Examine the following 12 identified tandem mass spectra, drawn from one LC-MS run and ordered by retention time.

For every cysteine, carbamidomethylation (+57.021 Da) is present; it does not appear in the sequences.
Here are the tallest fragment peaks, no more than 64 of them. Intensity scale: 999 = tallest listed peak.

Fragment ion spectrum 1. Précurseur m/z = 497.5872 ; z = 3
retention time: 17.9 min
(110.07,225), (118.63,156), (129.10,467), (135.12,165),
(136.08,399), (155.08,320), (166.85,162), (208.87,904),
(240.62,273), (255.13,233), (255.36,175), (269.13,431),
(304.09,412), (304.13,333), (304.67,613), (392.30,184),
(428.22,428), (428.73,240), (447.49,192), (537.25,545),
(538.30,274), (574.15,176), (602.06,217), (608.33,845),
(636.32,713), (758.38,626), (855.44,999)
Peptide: GREHGVPGYTVYR
Reliability: 90%
Fragment annotation: y7 (855.44), a6 (608.33), b6 (636.32), y6 (758.38), b5 (537.25), b5²⁺ (269.13), y7²⁺ (428.22), imm. Y (136.08), PG internal (155.08), y4 (538.30), b4²⁺ (240.62), imm. H (110.07)

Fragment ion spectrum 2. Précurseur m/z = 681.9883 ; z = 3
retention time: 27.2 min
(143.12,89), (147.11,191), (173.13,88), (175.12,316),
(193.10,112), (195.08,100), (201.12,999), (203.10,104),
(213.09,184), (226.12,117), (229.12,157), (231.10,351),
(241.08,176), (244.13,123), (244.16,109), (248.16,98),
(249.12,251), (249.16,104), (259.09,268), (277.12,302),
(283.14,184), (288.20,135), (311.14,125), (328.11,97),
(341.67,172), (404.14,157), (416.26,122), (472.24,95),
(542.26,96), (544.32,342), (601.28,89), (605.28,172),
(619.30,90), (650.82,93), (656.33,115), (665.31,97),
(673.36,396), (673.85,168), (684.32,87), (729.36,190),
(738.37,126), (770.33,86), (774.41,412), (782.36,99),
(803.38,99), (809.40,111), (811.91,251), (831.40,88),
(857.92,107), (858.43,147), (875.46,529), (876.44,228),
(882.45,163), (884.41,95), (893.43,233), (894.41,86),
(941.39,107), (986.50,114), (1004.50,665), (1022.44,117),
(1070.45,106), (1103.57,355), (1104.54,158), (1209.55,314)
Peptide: EEYFEDKVETTEQQIR
Reliability: 99%
Fragment annotation: VE-CO internal (201.12), y8 (1004.50), y7 (875.46), y6 (774.41), y5 (673.36), y9 (1103.57), a2 (231.10), y4 (544.32), y1 (175.12), FE internal (277.12), b2 (259.09), FE-CO internal (249.12), y13²⁺ (811.91), y14²⁺ (893.43), y12-H2O²⁺ (729.36), YF-CO internal (283.14), b2-H2O (241.08), y11²⁺ (673.85), VE internal (229.12), b3-H2O (404.14), y7-NH3 (858.43), y2 (288.20), y12²⁺ (738.37), YF internal (311.14), DK internal (244.13), y3 (416.26), b8-H2O (1022.44), y8-H2O (986.50), b7 (941.39), TT internal (203.10), y13-NH3²⁺ (803.38), EDKV internal (472.24)

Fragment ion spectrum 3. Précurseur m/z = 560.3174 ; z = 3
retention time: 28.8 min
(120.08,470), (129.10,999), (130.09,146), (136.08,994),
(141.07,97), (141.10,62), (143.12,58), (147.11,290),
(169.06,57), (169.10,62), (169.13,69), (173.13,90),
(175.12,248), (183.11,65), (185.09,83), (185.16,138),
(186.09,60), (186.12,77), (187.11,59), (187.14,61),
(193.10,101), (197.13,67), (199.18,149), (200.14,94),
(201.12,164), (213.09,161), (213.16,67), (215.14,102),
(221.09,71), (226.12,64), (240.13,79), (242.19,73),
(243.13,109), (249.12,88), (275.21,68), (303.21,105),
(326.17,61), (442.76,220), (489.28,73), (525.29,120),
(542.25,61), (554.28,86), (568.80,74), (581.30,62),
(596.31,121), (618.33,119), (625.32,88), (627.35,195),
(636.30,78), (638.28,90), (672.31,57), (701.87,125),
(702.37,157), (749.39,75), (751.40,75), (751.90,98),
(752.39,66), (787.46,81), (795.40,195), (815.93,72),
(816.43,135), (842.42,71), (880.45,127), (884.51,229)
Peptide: LKAENAPAPDLEVAIK
Reliability: 90%
Fragment annotation: y1-H2O (129.10), y1 (147.11), y8 (884.51), y8²⁺ (442.76), b6 (627.35), b14-NH3²⁺ M+1 (702.37), y1-NH3 (130.09), b14-NH3²⁺ (701.87), b12²⁺ (625.32), y7 (787.46), b2 (242.19)

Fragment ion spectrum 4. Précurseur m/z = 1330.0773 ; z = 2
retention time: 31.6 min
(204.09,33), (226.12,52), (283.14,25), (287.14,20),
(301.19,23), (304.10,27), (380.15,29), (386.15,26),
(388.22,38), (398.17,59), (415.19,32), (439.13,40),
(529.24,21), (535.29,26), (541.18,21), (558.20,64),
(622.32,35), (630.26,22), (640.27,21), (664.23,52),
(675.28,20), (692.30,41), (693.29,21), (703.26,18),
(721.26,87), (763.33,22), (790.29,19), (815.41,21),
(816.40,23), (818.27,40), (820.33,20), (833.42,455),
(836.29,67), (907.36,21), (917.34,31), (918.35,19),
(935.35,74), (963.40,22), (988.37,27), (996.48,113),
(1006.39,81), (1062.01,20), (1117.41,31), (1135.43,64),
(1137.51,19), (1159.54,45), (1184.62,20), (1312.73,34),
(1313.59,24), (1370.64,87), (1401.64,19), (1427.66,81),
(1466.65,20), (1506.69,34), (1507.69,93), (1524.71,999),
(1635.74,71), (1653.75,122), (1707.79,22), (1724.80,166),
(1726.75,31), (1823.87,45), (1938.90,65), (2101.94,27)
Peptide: DGPQCYDVAEPGPNYYPNSFSGPK
Reliability: 99%
Fragment annotation: y14 (1524.71), y8 (833.42), y16 (1724.80), y15 (1653.75), y9 (996.48), y14-NH3 (1507.69), b6 (721.26), y12 (1370.64), y13 (1427.66), b9 (1006.39), b8 (935.35), y15-H2O (1635.74), b7 (836.29), y18 (1938.90), b10 (1135.43), b5 (558.20), b4 (398.17), PQ internal (226.12), y17 (1823.87), y10 (1159.54), PGPNYY internal (692.30), CYD internal (439.13), b7-H2O (818.27), y4 (388.22), y6 (622.32), y14-H2O (1506.69), b8-H2O (917.34), b10-H2O (1117.41), b4-H2O (380.15), y19 (2101.94), b9-H2O (988.37), PQC internal (386.15), y5 (535.29), GPQ internal (283.14), y3 (301.19), y8-NH3 (816.40), y8-H2O (815.41), b5-NH3 (541.18), PGPNY internal (529.24), a8 (907.36), b6-H2O (703.26)

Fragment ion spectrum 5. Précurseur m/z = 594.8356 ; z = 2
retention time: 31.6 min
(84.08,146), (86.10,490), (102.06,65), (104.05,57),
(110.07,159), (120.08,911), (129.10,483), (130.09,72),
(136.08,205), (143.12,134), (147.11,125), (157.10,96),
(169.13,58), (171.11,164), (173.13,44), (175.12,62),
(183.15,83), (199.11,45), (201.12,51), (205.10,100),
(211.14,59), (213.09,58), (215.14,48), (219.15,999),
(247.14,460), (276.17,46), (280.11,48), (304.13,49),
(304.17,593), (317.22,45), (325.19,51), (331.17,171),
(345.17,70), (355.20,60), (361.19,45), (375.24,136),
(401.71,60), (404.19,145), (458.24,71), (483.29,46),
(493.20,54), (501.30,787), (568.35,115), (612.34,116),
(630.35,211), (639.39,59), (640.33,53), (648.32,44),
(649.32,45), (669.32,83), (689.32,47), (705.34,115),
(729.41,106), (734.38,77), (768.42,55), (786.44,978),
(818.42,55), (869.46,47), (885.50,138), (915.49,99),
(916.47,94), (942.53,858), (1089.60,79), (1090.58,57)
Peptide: VFGVGVEPSGLK
Reliability: 99%
Fragment annotation: a2 (219.15), y8 (786.44), imm. F (120.08), y10 (942.53), y5 (501.30), b3 (304.17), imm. L/I (86.10), y1-H2O (129.10), b2 (247.14), y6 (630.35), GL internal (171.11), imm. K-NH3 (84.08), y9 (885.50), GL-CO internal (143.12), y1 (147.11), y6-H2O (612.34), y7 (729.41), FG internal (205.10), GV internal (157.10), y11 (1089.60), y1-NH3 (130.09), imm. E (102.06), PSGL internal (355.20), y8-H2O (768.42), a3 (276.17), y5-H2O (483.29), y3 (317.22), FGVG internal (361.19)

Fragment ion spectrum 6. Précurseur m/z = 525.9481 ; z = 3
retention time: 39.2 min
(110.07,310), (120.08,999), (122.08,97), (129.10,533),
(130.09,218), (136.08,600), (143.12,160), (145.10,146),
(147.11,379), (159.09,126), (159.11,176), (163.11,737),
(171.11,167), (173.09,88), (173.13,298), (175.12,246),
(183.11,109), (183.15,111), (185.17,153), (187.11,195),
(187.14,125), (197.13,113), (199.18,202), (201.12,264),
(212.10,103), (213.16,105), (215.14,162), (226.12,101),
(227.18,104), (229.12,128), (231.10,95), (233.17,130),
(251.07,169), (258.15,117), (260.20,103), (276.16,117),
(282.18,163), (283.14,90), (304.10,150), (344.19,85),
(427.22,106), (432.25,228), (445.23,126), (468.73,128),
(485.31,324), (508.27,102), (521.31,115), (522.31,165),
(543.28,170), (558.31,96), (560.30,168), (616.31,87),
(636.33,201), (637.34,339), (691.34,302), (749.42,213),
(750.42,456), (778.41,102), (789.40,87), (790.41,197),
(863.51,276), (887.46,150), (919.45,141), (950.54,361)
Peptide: LTTELVEVMQGVEK
Reliability: 99%
Fragment annotation: y1-H2O (129.10), y1 (147.11), y6 (691.34), y4 (432.25), y1-NH3 (130.09), y7 (790.41), y5-NH3 (543.28), y5 (560.30), b2 (215.14), y8 (919.45), b4 (445.23), a2 (187.14), y2 (276.16), y2-H2O (258.15), b2-H2O (197.13), b4-H2O (427.22), b5 (558.31)

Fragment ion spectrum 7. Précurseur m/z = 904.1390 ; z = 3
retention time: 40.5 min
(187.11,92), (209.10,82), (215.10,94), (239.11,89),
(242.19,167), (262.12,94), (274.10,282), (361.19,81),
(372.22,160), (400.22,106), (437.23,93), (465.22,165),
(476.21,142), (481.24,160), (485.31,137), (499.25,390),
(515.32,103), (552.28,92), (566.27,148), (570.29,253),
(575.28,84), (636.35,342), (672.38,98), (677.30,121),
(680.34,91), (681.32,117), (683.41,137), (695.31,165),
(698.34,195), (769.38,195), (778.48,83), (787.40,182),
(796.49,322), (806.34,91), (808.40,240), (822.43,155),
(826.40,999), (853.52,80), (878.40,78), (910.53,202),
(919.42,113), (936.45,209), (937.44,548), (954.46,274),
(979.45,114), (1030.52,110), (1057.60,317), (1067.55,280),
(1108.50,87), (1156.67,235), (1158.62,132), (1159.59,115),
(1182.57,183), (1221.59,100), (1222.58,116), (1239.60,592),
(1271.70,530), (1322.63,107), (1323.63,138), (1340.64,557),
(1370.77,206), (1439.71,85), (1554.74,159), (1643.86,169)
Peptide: IKVGSPTIGGFVDVTGDLQGAQAHTEL
Reliability: 99%
Fragment annotation: y8 (826.40), y12 (1239.60), y13 (1340.64), y9-NH3 (937.44), b13 (1271.70), y4 (499.25), b13²⁺ (636.35), b8 (796.49), b11 (1057.60), TGD internal (274.10), y10 (1067.55), y9 (954.46), y5 (570.29), y8-H2O (808.40), b12 (1156.67), y9-H2O (936.45), b14 (1370.77), b10 (910.53), y7 (769.38), y6 (698.34), y11 (1182.57), b17 (1643.86), b2 (242.19), KVGS internal (372.22), y4-H2O (481.24), y15 (1554.74), b17²⁺ (822.43), y13-NH3 (1323.63), b5 (485.31), b7 (683.41), y6-NH3 (681.32), y12-H2O M+1 (1222.58), y13-H2O (1322.63), y12-H2O (1221.59), VD internal (215.10), GGF internal (262.12), y5-H2O (552.28), VD-CO internal (187.11), y6-H2O (680.34), HT internal (239.11), y14 (1439.71), b8-H2O (778.48), AH internal (209.10), GGFV internal (361.19), b9 (853.52)

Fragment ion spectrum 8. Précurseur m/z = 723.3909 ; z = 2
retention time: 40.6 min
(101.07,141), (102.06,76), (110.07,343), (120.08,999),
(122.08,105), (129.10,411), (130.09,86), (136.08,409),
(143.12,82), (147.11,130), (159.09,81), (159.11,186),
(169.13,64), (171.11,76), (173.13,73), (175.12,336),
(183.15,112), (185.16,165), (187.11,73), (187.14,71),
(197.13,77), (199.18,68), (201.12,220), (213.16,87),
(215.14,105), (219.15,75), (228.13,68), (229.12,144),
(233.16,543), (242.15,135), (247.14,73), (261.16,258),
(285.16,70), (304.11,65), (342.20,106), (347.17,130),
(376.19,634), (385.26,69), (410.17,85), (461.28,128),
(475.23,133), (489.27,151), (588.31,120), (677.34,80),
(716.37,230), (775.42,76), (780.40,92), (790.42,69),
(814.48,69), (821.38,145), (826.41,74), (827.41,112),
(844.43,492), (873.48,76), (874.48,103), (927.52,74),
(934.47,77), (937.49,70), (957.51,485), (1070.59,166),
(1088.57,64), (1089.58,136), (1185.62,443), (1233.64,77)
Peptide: FIDIIQQIQGDR
Reliability: 99%
Fragment annotation: imm. F (120.08), b3 (376.19), a2 (233.16), y7 (844.43), y8 (957.51), y10 (1185.62), y1 (175.12), b2 (261.16), y6 (716.37), ID-CO internal (201.12), y9 (1070.59), b4 (489.27), ID internal (229.12), imm. Q (101.07), IQ internal (242.15), y4 (475.23), y3 (347.17), a4 (461.28), y5 (588.31), y7-NH3 (827.41), IDI internal (342.20), y7-H2O (826.41)

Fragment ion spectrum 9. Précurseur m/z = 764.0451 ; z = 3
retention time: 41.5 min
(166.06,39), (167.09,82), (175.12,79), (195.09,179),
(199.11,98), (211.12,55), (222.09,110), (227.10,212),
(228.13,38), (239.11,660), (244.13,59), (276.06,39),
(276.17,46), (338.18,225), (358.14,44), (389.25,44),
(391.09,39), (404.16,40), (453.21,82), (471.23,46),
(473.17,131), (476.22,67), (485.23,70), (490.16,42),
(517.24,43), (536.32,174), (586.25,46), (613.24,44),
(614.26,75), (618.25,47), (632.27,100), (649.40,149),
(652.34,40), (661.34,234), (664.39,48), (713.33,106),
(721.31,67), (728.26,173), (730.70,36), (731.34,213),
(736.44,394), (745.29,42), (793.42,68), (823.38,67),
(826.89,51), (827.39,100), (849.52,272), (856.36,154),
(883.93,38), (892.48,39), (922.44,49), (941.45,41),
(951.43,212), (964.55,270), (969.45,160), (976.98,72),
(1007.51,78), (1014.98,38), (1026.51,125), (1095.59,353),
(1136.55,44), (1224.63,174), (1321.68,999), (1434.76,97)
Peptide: THVDCDKLPEMDLSLFITR
Reliability: 99%
Fragment annotation: y11 (1321.68), b2 (239.11), y6 (736.44), y9 (1095.59), y7 (849.52), y8 (964.55), y11²⁺ (661.34), b3 (338.18), b16²⁺ (951.43), PE internal (227.10), y4 (536.32), y10 (1224.63), b6 (728.26), b8 (969.45), b7 (856.36), y5 (649.40), PEMD internal (473.17), y17²⁺ (1026.51), PE-CO internal (199.11), y12 (1434.76), b4 (453.21), y1 (175.12), y16²⁺ (976.98), b8²⁺ (485.23), b12²⁺ (721.31), b8-H2O²⁺ (476.22), DK internal (244.13), a2 (211.12), y2 (276.17), PEMDL internal (586.25), y3 (389.25), PEM internal (358.14), b5 (613.24), CDKL internal (517.24), a8 (941.45), y11-H2O²⁺ (652.34), CDK internal (404.16), DCD internal (391.09), DC internal (276.06)

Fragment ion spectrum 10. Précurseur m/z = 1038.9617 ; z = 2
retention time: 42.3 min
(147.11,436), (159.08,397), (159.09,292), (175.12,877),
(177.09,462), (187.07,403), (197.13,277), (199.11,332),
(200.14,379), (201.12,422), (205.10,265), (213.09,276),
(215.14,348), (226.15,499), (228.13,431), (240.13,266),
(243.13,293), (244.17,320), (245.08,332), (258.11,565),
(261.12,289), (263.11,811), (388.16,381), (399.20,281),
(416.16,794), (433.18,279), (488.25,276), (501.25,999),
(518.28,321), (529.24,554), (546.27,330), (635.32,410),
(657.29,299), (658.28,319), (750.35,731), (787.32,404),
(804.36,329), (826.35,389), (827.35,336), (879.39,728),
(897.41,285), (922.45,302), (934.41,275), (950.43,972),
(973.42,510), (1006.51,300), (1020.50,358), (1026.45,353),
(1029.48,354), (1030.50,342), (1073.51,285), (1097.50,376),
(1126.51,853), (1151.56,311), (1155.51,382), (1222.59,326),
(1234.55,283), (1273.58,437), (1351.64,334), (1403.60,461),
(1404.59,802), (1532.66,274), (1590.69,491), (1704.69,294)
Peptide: FGGGNLEEFPKFDFDEASA
Reliability: 90%
Fragment annotation: y10 (1126.51), b5-NH3 (416.16), PKFDFD internal (750.35), b6-NH3 (529.24), y2 (177.09), y11 (1273.58), PKFDF internal (635.32), y2-H2O (159.08), b6 (546.27), b8 (804.36), a6 (518.28), b7-NH3 (658.28), b7-H2O (657.29), b5 (433.18), PKFD internal (488.25), b2 (205.10)

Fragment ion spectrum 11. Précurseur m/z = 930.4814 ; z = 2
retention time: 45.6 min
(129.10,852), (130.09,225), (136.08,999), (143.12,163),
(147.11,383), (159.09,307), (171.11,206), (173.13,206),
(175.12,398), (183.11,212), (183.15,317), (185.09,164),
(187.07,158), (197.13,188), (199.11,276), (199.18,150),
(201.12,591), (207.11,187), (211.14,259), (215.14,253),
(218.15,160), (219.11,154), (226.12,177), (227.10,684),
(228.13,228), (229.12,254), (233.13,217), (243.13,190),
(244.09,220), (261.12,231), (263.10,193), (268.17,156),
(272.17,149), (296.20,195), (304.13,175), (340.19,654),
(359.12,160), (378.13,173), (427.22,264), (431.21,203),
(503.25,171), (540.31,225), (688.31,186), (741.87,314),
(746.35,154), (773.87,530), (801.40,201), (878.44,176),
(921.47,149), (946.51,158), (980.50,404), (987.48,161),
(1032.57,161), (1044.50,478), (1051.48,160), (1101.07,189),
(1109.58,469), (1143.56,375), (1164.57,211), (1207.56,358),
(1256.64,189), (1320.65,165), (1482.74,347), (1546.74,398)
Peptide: ISIPELYGWIEQHM[Oxidation]K
Reliability: 90%
Fragment annotation: imm. Y (136.08), y1-H2O (129.10), IPE internal (340.19), b2 (201.12), y12²⁺ (773.87), y8 (1044.50), y8-CH4SO (980.50), y12 (1546.74), y1 (147.11), y9-CH4SO (1143.56), y9 (1207.56), y12-CH4SO (1482.74), y12-CH4SO²⁺ (741.87), imm. W (159.09), SIPE internal (427.22), y1-NH3 (130.09), b5 (540.31), b2-H2O (183.11), a2 (173.13), y3 (431.21), y6 (801.40), b3-H2O (296.20), y10-CH4SO (1256.64), y5 (688.31), PELY internal (503.25), y10 (1320.65), y7 (987.48), p-H2O²⁺ (921.47)

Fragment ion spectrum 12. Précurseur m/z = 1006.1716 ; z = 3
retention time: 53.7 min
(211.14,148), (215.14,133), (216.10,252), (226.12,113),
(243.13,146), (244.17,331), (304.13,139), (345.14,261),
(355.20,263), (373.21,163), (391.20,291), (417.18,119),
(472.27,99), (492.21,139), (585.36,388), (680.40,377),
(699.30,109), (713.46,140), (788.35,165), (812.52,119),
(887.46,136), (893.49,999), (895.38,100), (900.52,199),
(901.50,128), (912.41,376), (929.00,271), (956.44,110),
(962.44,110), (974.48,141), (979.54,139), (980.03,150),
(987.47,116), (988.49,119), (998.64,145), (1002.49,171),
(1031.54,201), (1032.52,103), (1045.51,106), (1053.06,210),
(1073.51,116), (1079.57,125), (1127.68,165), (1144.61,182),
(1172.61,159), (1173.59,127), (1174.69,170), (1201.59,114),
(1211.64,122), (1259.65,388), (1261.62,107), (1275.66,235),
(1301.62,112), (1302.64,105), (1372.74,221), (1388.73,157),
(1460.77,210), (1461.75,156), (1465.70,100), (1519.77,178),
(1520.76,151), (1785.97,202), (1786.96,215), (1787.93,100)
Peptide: [Gln->pyro-Glu]-QIASSNDNVFTAPGFDELESVVKPIVEK
Reliability: 90%
Fragment annotation: y16²⁺ (893.49), y5 (585.36), b9 (912.41), y17²⁺ (929.00), y19²⁺ (1053.06), y16 (1785.97), y10 (1127.68), y9 (998.64), y6 (713.46), y18²⁺ (979.54), PGFD internal (417.18), y7 (812.52), APG internal (226.12), b7 (699.30), b9-NH3 (895.38)

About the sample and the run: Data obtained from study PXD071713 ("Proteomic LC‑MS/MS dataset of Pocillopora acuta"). The specimen is from Pocillopora acuta. Recorded for this sample: material: whole larvae (pool of 10); time: stage 4 settler. Proteins were cut into peptides with trypsin. Spectra were acquired by HCD fragmentation; the instrument was Q Exactive HF.